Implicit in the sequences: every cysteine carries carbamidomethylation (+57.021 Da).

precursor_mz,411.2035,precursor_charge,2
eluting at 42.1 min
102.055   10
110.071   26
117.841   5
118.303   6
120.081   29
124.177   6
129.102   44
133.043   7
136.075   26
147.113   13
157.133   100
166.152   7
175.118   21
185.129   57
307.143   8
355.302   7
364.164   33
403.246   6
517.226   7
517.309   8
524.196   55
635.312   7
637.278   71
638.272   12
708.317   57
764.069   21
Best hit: LALCGCK, probability 99%
Mods: only the fixed ones
Calculated mass: 820.3935 Da
Explained intensity: 69%
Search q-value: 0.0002
Protein: Small subunit processome component 20 homolog (Utp20, Q5XG71)
Protein positions: 613-619
Taxon: Mus musculus
Measured neutral mass: 820.392 Da
Order not fixed by the main ion series: none
Fragment assignments:
- 129.102: y1-H2O
- 133.043: Imm-C(cam)
- 147.113: y1
- 157.133: a2
- 185.129: b2
- 307.143: y2
- 364.164: y3
- 524.196: y4
- 637.278: y5
- 708.317: y6

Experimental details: Sample: Mus musculus. Sample details: strain: E14 embryonic stem cells; material: nuclear extract; genotype: endogenous N-terminal FLAG-HA-tagged Kat6b; treatment: FLAG affinity purification, bait KAT6B; extract: anti-FLAG pull-down eluate, in-gel trypsin digest. Proteins were subjected to digestion with trypsin. Data were collected with HCD fragmentation on Orbitrap Fusion Lumos.